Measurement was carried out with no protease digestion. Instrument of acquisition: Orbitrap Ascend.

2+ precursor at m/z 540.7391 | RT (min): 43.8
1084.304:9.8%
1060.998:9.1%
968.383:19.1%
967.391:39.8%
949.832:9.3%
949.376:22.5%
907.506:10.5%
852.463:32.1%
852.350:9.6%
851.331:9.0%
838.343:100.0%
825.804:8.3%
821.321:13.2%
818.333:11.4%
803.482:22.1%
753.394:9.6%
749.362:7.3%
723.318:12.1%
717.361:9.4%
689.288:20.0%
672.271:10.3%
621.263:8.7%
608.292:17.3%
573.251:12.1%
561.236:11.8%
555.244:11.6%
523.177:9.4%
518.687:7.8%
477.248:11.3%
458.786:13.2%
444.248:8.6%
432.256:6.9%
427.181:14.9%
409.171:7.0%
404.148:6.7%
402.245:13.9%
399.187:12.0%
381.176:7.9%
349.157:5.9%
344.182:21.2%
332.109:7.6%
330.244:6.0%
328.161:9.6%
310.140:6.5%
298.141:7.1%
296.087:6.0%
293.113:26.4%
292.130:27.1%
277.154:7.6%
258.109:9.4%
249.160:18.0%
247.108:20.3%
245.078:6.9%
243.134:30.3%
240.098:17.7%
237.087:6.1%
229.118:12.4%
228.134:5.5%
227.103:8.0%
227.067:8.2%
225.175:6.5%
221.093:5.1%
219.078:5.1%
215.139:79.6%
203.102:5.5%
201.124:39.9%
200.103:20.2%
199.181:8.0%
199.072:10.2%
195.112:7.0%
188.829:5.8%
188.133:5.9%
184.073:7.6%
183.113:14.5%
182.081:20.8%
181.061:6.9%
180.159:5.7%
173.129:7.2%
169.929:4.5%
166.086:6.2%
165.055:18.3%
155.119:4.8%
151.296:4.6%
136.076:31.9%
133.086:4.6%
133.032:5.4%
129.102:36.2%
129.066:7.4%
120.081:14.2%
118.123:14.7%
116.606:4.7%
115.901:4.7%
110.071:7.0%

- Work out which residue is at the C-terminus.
  Methionine [M].

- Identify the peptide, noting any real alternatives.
  IEDDMKAQM
Probability: 0.99

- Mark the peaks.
  215.139: a2, 243.134: b2, 349.157: y3, 477.248: y4, 608.292: y5, 723.318: y6, 821.321: y7-NH3, 838.343: y7, 949.376: y8-H2O, 967.391: y8

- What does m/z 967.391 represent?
  m/z 967.391 is assigned as y8, that is, the last 8 residues (EDDMKAQM), charge 1+.

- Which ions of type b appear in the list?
  b2.